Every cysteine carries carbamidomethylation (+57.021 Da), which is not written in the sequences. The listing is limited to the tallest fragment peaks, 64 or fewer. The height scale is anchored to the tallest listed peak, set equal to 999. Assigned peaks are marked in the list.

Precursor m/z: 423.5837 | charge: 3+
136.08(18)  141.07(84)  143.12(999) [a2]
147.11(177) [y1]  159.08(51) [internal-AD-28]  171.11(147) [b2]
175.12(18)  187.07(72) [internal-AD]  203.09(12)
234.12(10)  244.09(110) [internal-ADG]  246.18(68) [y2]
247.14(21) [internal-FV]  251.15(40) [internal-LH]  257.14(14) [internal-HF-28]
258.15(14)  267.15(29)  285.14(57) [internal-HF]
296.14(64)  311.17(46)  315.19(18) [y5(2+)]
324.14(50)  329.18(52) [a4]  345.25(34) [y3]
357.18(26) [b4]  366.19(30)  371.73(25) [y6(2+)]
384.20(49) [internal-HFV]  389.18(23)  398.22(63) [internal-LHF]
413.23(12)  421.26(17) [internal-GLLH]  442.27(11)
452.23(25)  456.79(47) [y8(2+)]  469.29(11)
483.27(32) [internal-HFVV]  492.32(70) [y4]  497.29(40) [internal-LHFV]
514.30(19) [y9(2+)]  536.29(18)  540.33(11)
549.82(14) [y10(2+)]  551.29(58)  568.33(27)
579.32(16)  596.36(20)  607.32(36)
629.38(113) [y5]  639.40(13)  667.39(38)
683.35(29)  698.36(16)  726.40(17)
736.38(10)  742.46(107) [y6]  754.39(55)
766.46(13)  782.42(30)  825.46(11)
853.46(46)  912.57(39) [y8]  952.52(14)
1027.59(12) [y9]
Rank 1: GIADGLLHFVVK, probability 0.99
Modified residues: none
Monoisotopic mass: 1267.7289 Da
Cleavages seen: 9 of 11
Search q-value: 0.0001

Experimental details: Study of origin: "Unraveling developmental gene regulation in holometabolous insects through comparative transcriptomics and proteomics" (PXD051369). The sample was sourced from Bombyx mori. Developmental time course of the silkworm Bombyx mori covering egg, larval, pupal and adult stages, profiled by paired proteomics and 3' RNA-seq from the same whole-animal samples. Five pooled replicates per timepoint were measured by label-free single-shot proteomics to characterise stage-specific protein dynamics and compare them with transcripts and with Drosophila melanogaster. The sample: material: whole animal; time: egg, freshly laid (white); stage: egg. Digestion of the proteins employed trypsin. The instrument in this experiment was Orbitrap Exploris 480; ions were fragmented by HCD.